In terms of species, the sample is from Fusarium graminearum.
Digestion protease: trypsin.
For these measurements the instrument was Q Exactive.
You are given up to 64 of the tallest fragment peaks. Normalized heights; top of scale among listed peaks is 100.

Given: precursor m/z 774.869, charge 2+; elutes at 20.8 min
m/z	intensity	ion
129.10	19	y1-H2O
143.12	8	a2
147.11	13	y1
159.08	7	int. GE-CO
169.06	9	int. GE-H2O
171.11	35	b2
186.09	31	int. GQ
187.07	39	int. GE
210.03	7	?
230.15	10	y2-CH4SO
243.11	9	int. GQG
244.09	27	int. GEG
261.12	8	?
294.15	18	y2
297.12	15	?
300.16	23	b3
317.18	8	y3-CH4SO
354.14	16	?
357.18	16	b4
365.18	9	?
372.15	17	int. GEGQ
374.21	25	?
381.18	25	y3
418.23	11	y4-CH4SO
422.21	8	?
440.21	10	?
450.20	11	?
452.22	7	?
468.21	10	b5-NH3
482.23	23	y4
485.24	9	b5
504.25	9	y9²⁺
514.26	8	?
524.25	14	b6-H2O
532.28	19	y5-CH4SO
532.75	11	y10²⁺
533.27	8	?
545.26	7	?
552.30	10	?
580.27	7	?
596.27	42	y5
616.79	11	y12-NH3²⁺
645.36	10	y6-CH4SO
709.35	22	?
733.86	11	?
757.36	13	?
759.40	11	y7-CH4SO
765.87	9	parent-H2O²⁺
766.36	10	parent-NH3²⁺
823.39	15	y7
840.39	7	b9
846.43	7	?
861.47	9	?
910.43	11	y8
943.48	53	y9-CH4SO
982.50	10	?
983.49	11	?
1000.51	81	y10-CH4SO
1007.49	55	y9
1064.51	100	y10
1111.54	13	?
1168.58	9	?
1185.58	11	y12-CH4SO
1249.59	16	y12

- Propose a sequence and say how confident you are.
  LGEGQGPSNINTSM[+15.9949]K
Estimated confidence: very strong
Other candidates: none